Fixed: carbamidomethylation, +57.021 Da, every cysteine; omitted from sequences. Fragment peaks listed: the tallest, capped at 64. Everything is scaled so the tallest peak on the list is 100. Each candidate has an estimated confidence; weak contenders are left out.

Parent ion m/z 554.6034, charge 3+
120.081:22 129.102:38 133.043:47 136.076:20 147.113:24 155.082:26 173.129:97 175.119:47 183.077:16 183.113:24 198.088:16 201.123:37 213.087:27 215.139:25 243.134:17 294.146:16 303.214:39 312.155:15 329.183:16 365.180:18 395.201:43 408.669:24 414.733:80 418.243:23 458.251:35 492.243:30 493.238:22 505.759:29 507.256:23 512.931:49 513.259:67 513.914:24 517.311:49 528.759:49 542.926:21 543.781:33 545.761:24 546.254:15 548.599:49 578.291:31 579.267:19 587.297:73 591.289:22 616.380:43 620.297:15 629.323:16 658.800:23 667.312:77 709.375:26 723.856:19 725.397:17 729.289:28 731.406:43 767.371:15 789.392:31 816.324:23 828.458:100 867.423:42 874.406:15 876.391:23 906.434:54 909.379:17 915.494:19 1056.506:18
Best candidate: QSLCSGNSPDVVDRK
Estimated confidence: very high
Modifications: only the fixed ones
Formula: C66H112N22O26S
Error: +2.7 ppm
Bonds covered: 13 of 14
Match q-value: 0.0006
Observed mass: 1660.788 Da
Residues the ladder does not order: G6-N7
Matched peaks:
120.081 22 none
129.102 38 y1-H2O+
133.043 47 imm(C(cam))
136.076 20 none
147.113 24 y1+
155.082 26 none
173.129 97 int. SL-CO
175.119 47 none
183.077 16 none
183.113 24 int. SL-H2O
198.088 16 b2-H2O+
201.123 37 int. SL
213.087 27 int. PD
215.139 25 none
243.134 17 none
294.146 16 none
303.214 39 y2+
312.155 15 b3-NH3+
329.183 16 b3+
365.180 18 none
395.201 43 none
408.669 24 none
414.733 80 y7++
418.243 23 y3+
458.251 35 y8++
492.243 30 none
493.238 22 none
505.759 29 none
507.256 23 none
512.931 49 none
513.259 67 none
513.914 24 none
517.311 49 y4+
528.759 49 none
542.926 21 none
543.781 33 y10++
545.761 24 none
546.254 15 none
548.599 49 parent-H2O+++
578.291 31 y11-H2O++
579.267 19 none
587.297 73 y11++
591.289 22 none
616.380 43 y5+
620.297 15 none
629.323 16 none
658.800 23 y12-NH3++
667.312 77 y12++
709.375 26 none
723.856 19 y13++
725.397 17 none
729.289 28 none
731.406 43 y6+
767.371 15 y14++
789.392 31 none
816.324 23 b8-H2O+
828.458 100 y7+
867.423 42 none
874.406 15 none
876.391 23 none
906.434 54 none
909.379 17 none
915.494 19 y8+
1056.506 18 none

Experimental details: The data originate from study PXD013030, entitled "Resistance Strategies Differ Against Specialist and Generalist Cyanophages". Experimental condition: organism: Synechococcus; treatment: cyanophage infection. Protease for the digest: trypsin. The fragmentation method was HCD, and the measurements were made on Q Exactive.